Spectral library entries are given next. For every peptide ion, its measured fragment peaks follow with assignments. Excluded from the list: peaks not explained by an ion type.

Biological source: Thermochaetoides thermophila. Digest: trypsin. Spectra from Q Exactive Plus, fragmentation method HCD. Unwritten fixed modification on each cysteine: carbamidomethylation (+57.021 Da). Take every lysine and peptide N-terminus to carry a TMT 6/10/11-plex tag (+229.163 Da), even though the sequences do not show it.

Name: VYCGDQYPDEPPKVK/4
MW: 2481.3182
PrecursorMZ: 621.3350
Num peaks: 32
133.043 24 imm. C(cam)
136.075 378 imm. Y
173.055 26 int GD
185.092 29 int PD-CO
213.087 87 int PD
230.170 66 cleaved tag
244.092 20 int DQ
329.238 71 b1
333.085 32 int CGD
342.129 75 int PDE
342.906 40 y5 3+
376.275 81 y1
456.614 73 y8 3+
465.330 135 y4 2+
475.342 31 y2
492.301 146 b2
513.856 672 y5 2+
569.372 100 y6-H2O 2+
578.377 203 y6 2+
635.891 151 y7 2+
652.332 126 b3
675.415 22 y8-H2O 2+
684.417 999 y8 2+
709.353 109 b4
765.949 62 y9 2+
824.380 339 b5
924.443 76 a6
929.653 47 y4
952.438 448 b6
1026.704 33 y5
1087.506 45 a7
1115.501 98 b7
Conf.: 99%

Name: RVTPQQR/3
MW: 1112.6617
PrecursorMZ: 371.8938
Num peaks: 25
112.087 172 imm. R-NH3
158.092 170 y1-NH3
175.119 671 y1
193.639 334 b1 2+
226.118 191 int PQ
230.170 328 cleaved tag
256.134 74 y4-NH3 2+
264.648 163 y4 2+
284.692 68 b3-H2O 2+
286.150 153 y2-NH3
293.697 252 b3 2+
303.177 236 y2
354.176 73 int PQQ
386.271 65 b1
406.252 195 b5 2+
414.208 304 y3-NH3
431.235 372 y3
461.769 129 b6-NH3 2+
468.312 451 b2-NH3
470.284 65 b6 2+
511.261 178 y4-NH3
528.288 999 y4
569.360 304 b3-NH3
629.336 138 y5
728.405 126 y6
Conf.: 99%

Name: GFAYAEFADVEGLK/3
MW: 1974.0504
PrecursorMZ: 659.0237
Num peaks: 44
102.055 38 imm. E
120.081 551 imm. F
136.075 40 imm. Y
187.071 23 int AD
187.107 67 int DV-CO
191.117 28 int FA-CO
201.087 58 int AE
201.123 21 int VE-CO
215.102 30 int DV
219.112 48 int FA
229.118 36 int VE
230.170 95 cleaved tag
249.123 18 int EF-CO
277.118 14 int EF
286.139 19 int ADV
287.191 11 b1
330.144 17 int AEF-H2O
334.139 148 int FAD
348.154 15 int AEF
364.148 11 int YAE
376.275 475 y1
406.264 11 a2
434.259 40 b2
463.181 25 int EFAD
477.300 15 a3
489.359 169 y2
505.296 155 b3
528.371 10 y3-H2O
546.380 755 y3
640.365 42 a4
657.413 93 y4-H2O
668.360 388 b4
675.422 600 y4
711.402 34 a5
739.397 375 b5
774.491 97 y5
840.444 69 a6
868.439 999 b6
889.518 133 y6
960.556 45 y7
987.513 22 a7
1015.508 103 b7
1086.545 52 b8
1201.571 249 b9
Conf.: 99%